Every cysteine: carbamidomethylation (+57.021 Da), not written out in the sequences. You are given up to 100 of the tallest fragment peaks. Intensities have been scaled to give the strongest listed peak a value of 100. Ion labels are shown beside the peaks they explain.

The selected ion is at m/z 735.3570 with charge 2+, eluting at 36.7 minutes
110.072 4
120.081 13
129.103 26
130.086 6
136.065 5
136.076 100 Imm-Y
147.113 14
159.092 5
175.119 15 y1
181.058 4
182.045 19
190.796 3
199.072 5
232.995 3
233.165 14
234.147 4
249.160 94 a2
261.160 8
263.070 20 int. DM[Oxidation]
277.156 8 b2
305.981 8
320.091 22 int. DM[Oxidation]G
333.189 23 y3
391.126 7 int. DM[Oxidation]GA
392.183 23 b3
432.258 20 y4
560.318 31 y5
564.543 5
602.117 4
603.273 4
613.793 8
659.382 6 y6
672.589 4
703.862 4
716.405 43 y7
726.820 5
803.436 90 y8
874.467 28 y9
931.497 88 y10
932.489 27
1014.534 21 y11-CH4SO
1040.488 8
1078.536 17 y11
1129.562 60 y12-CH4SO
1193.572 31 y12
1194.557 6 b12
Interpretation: YIDM[Oxidation]GASGVQVGTR (confidence 99%)
Molecular formula: C61H100N18O22S
Calculated mass: 1468.6980 Da
Matched intensity: 78%
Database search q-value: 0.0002
Protein match: Probable nitronate monooxygenase (CD630_21200, Q185Q7)
Protein positions: 223-236
Taxon: Clostridioides difficile
Stretches of unproven order: Y1-I2

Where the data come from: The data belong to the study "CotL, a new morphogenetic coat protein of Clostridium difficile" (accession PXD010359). The specimen is from Clostridioides difficile 630. Recorded for this sample: strain: 630; material: spores; extract: total spore proteins, urea 8 M. The protease here was trypsin. Recorded with HCD fragmentation (instrument: Q Exactive HF).